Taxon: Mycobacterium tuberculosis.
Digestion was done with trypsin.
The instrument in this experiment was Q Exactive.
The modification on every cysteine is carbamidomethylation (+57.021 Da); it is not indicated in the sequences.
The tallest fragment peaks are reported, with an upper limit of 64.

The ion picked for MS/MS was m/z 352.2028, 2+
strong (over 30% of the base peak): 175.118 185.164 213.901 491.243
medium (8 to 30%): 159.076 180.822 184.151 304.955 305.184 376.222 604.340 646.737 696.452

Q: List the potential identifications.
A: VIDAGTK
Probability: 99%

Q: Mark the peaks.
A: int(GT) at 159.076; a2 at 185.164; y3 at 305.184; y4 at 376.222; y5 at 491.243; y6 at 604.340

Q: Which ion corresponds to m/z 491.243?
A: m/z 491.243, ion y5, the last 5 residues (DAGTK), charge 1+.

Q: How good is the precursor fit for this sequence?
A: The calculated m/z is 352.2029, so the error is -0.2 ppm.